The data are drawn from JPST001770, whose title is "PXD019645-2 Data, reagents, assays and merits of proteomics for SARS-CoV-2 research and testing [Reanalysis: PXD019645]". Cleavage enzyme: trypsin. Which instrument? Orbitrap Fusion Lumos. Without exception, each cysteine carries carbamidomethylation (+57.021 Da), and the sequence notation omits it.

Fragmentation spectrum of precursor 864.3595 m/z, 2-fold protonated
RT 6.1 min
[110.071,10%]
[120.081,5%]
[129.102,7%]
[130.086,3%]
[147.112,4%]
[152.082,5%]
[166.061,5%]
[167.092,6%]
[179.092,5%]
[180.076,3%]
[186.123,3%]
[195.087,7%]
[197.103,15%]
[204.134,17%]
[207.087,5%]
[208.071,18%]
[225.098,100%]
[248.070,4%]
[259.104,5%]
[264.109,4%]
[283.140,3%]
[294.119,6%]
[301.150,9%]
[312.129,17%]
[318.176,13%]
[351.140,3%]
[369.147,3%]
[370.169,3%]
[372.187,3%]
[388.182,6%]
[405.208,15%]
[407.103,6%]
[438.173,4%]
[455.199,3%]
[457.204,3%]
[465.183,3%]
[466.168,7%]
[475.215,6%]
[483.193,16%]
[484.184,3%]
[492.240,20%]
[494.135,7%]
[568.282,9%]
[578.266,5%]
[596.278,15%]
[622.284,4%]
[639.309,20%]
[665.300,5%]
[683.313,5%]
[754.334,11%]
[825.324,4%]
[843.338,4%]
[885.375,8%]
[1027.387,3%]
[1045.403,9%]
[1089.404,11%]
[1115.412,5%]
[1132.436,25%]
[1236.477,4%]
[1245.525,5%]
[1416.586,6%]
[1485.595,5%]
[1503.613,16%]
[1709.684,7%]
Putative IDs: {"SHSGNISCMDFSSNGK": "99%"}
Modified residues: only the fixed ones
Molecular formula: C68H106N22O27S2
Calculated monoisotopic mass: 1726.7039 Da
Precursor mass error: +0.3 ppm
Intensity explained: 87%
Bond coverage: 14 of 15
Residues the ladder does not order: S1-H2
What each peak is:
110.071  Imm-H
120.081  Imm-F
129.102  y1-H2O
130.086  y1-NH3
147.112  y1
186.123  y2-H2O
197.103  a2
204.134  y2
207.087  b2-H2O
225.098  b2
248.070  SC internal
259.104  SGN internal
294.119  b3-H2O
301.150  y3-NH3
312.129  b3
318.176  y3
351.140  b4-H2O
369.147  b4
372.187  SGNI internal
388.182  y4-NH3
405.208  y4
407.103  CMD internal
455.199  a5
465.183  b5-H2O
466.168  b5-NH3
475.215  y5-NH3
483.193  b5
492.240  y5
494.135  SCMD internal
568.282  a6
578.266  b6-H2O
596.278  b6
622.284  y6-NH3
639.309  y6
665.300  b7-H2O
683.313  b7
754.334  y7
825.324  b8-H2O
843.338  b8
885.375  y8
1027.387  y9-H2O
1045.403  y9
1089.404  b10
1115.412  y10-NH3
1132.436  y10
1236.477  b11
1245.525  y11
1416.586  y13
1485.595  y14-H2O
1503.613  y14